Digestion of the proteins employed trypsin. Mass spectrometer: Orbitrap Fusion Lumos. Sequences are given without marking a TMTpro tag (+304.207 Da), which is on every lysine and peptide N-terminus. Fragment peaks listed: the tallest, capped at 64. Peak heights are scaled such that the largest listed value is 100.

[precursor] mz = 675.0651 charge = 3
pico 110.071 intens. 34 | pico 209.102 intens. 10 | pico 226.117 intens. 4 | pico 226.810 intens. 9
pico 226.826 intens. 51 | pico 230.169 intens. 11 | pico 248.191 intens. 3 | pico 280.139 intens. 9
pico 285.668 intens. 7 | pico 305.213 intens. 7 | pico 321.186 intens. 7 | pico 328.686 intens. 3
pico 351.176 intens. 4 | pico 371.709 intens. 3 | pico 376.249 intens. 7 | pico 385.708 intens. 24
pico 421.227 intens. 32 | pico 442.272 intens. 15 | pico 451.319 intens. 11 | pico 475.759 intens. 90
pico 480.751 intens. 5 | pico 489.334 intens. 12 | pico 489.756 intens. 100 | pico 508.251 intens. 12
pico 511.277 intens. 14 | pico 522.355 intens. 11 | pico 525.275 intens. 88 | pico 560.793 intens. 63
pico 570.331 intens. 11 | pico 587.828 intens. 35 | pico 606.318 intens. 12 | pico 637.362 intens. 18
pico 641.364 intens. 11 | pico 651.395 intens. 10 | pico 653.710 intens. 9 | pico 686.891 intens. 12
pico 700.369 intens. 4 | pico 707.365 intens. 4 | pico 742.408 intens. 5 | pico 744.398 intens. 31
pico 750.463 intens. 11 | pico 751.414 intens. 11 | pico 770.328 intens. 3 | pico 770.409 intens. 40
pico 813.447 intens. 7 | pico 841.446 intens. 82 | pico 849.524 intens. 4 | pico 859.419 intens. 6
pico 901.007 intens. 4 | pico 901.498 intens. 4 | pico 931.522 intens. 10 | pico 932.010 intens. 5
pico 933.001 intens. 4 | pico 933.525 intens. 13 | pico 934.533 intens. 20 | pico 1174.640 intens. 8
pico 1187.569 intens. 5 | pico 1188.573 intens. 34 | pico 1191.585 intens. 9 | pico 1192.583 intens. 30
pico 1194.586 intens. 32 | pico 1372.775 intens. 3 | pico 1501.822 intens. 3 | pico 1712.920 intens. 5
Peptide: RIQNAGTEVVEAK
Reliability: fairly high
Matched intensity: 13%
Backbone bonds with an ion: 5 of 12
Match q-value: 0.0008
Order not shown by the fragments: R1-E8
Fragment ions: 451.319 [y1], 522.355 [y2], 651.395 [y3], 750.463 [y4], 849.524 [y5], 1174.640 [b8], 587.828 [b8^2+], 637.362 [b9^2+], 1372.775 [b10], 686.891 [b10^2+], 1501.822 [b11], 751.414 [b11^2+], 742.408 [b11-H2O^2+], 305.213 [tag ion]